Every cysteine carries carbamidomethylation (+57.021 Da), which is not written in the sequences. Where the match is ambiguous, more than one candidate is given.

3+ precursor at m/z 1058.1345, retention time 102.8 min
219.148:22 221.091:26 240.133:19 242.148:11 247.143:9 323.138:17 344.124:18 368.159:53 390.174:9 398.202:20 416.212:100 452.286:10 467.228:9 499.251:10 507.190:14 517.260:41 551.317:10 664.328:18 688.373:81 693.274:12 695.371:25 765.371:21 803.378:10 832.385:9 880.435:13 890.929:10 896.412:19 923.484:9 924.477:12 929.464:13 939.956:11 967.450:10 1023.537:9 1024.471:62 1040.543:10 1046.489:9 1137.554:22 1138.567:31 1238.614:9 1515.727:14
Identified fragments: 416.212 = y4; 517.260 = y5; 664.328 = y6; 765.371 = y7; 896.412 = y8; 967.450 = y9; 1024.471 = y10; 1137.554 = y11; 221.091 = b2; 368.159 = b3; 467.228 = b4; 398.202 = y4-18; 499.251 = y5-18; 219.148 = int FV-28; 242.148 = int IGA; 247.143 = int FV; 344.124 = int PMD; 390.174 = int GGFQ; 507.190 = int PMDY; 1138.567 = y11+i
Proposed sequence: GYFVEDDGGFQKPMDYWIGAMTFTPDGK
Confidence: highly likely, 90%
Chemical formula: C146H202N32O44S2
Monoisotopic mass: 3171.3994 Da
Precursor error: -5.6 ppm
Matched intensity: 63%
Backbone bonds with an ion: 11 of 27
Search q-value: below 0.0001
Protein: Uncharacterized protein (NITMOv2_3628, A0A0K2GGD6)
Residues: 233-260
Organism: Nitrospira moscoviensis
Measured neutral mass: 3171.382 Da
Residues the ladder does not order: G1-Y2, E5-W17, P25-K28

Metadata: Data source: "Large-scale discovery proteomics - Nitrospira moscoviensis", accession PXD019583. organism=Nitrospira moscoviensis. Experimental condition: run type: fraction series; strain: M-1; genome: NZ_CP011801.1; material: cells; medium: NOB mineral salts medium with nitrite; setting: membrane bioreactor, steady state; extract: soluble protein fraction, high pH reversed-phase fractionated; fraction: high pH fraction 6. Protease for the digest: trypsin. Instrument of acquisition: Q Exactive.